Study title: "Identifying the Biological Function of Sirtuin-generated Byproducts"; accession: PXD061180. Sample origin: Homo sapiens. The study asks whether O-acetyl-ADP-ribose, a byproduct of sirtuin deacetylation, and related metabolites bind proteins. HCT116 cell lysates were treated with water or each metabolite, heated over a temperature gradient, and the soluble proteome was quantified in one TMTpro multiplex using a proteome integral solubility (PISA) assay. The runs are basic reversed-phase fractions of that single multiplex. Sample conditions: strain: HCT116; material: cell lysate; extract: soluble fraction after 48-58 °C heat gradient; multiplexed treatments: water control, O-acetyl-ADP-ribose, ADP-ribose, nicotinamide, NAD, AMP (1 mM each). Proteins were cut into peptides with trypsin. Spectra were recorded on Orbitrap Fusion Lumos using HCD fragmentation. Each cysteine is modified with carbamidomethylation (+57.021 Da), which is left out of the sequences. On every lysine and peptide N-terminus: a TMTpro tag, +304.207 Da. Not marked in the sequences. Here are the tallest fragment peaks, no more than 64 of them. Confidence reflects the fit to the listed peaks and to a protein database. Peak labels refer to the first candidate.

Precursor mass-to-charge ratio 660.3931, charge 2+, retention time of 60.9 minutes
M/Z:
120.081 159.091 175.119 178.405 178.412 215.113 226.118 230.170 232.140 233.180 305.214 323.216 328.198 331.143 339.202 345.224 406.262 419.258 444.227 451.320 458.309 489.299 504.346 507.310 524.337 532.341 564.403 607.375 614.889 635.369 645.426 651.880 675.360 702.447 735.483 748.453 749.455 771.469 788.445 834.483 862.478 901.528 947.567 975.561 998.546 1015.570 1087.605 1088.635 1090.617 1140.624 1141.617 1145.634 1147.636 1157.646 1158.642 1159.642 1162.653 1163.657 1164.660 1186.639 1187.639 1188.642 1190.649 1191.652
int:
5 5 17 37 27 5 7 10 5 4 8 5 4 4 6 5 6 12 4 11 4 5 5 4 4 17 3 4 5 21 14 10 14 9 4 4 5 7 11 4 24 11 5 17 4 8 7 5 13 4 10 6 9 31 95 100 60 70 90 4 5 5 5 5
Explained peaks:
175.12,y1 +R
232.14,y2 +G
345.22,y3 +I
458.31,y4 +I
675.36,y6 +GC
788.45,y7 +I
901.53,y8 +L
419.26,b1 +N
532.34,b2 +L
645.43,b3 +I
702.45,b4 +G
862.48,b5 +C
975.56,b6 +I
215.11,y2-NH3
328.20,y3-NH3
504.35,a2
834.48,a5
947.57,a6
651.88,parent-NH3^2
331.14,int(IGC)
444.23,int(LIGC)
305.21,cleaved tag
Putative IDs:
  NLIGCIIGR, 99%
Mods: only the fixed ones; Molecular formula: C51[13C]7H103N15[15N]2O15S; Monoisotopic mass: 1318.7716 Da; Mass error: +0.0 ppm; Explained intensity: 22%; Bonds covered: 8 of 8; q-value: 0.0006; Source protein: Poly(rC)-binding protein 1 (PCBP1, Q15365); Species: Homo sapiens